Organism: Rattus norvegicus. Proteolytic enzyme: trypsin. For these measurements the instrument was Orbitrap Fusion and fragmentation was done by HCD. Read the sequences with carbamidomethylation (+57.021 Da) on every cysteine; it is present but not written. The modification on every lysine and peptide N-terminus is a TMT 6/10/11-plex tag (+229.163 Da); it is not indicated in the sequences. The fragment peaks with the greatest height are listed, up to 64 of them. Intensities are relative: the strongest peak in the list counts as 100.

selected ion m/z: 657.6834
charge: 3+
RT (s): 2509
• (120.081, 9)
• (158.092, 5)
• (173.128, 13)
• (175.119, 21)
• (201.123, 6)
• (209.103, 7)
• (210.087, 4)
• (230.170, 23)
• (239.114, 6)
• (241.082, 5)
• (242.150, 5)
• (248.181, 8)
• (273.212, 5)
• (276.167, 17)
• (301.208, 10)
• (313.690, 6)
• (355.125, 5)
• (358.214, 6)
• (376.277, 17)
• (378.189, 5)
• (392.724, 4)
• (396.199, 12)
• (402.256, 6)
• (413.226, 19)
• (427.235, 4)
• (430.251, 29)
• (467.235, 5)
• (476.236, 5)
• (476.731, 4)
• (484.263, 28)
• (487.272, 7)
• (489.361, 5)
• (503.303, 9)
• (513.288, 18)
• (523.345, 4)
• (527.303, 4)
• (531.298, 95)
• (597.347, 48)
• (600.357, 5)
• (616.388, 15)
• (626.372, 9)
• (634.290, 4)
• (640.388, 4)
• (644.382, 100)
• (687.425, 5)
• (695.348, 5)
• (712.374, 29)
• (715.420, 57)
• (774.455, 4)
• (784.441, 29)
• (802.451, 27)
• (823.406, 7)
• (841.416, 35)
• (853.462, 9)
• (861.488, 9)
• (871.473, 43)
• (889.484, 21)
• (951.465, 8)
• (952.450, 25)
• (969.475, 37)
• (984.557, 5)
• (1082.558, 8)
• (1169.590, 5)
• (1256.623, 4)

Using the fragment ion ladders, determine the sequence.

The precursor, m/z 657.6834 with charge state 3+, has neutral mass 1970.028 Da.

Start at 19.018 (water plus a proton) and follow the y series from the C-terminus:
y1 175.119: +156.101 = R
y2 276.167: +101.048 = T
y3 413.226: +137.059 = H
y4 484.263: +71.037 = A
y5 597.347: +113.084 = L/I
y6 712.374: +115.027 = D
y7 841.416: +129.042 = E
y8 969.475: +128.059 = Q
y9 1082.558: +113.083 = L/I
y10 1169.590: +87.032 = S
y11 1256.623: +87.033 = S
Last y -> MH+ (whole peptide): 714.41 = a gap that this step does not resolve

b ladder as read from the N-terminus, with a proton (1.007) as the base:
b1 301.208: +300.201 = A with the terminal +229.16
b2 430.251: +129.043 = E
b3 531.298: +101.047 = T
b4 644.382: +113.084 = L/I
b5 715.420: +71.038 = A
b6 802.451: +87.031 = S
b7 889.484: +87.033 = S

Calculated mass 1970.027 Da; matched peptide AETLASSLQEDLAHTR. Telling L from I takes more than these masses.

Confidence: 99%
Peak assignments:
158.09 y1-NH3
173.13 SL-CO internal
175.12 y1
201.12 SL internal
209.10 AH internal
230.17 intact tag
239.11 HT internal
242.15 LQ internal
273.21 a1
276.17 y2
301.21 b1
396.20 y3-NH3
402.26 a2
413.23 y3
430.25 b2
467.24 y4-NH3
476.24 y8-H2O++
476.73 y8-NH3++
484.26 y4
503.30 a3
513.29 b3-H2O
531.30 b3
597.35 y5
616.39 a4
626.37 b4-H2O
644.38 b4
687.43 a5
695.35 y6-NH3
712.37 y6
715.42 b5
774.46 a6
784.44 b6-H2O
802.45 b6
823.41 y7-H2O
841.42 y7
861.49 a7
871.47 b7-H2O
889.48 b7
951.47 y8-H2O
952.45 y8-NH3
969.48 y8
984.56 b8-H2O
1082.56 y9
1169.59 y10
1256.62 y11